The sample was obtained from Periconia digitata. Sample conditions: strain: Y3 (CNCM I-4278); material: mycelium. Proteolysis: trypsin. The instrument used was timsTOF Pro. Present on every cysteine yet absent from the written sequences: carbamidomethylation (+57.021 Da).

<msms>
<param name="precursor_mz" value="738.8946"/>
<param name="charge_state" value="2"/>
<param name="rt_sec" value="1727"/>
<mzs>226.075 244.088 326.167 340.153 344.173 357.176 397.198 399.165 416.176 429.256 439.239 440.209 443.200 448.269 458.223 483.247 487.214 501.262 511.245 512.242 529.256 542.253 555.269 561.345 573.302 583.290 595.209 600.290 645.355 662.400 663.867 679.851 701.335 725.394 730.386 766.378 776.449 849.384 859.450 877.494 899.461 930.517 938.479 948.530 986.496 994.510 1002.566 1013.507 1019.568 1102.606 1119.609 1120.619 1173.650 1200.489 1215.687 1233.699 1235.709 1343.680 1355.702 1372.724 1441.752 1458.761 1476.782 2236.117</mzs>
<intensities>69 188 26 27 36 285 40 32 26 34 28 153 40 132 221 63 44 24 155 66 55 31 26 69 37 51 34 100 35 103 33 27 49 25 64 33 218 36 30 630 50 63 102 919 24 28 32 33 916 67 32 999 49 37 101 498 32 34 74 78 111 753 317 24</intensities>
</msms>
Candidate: NELTAATNTISTLK, 99%
Formula: C62H109N17O24
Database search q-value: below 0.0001
From protein: Kinesin motor domain-containing protein (PDIGIT_LOCUS701, A0A9W4XDF8)
Protein positions: 1440-1453
Species: Periconia digitata
Observed mass: 1475.775 Da
Fragment matches: 448.269 (y4), 662.400 (y6), 776.449 (y7), 877.494 (y8), 948.530 (y9), 1019.568 (y10), 1120.619 (y11), 1233.699 (y12), 244.088 (b2), 357.176 (b3), 458.223 (b4), 529.256 (b5), 600.290 (b6), 701.335 (b7), 930.517 (y9-H2O), 1102.606 (y11-H2O), 1215.687 (y12-H2O), 340.153 (b3-NH3), 440.209 (b4-H2O), 511.245 (b5-H2O), 512.242 (b5-NH3), 501.262 (a5), 730.386 (prec-NH3²⁺), 1476.782 (prec)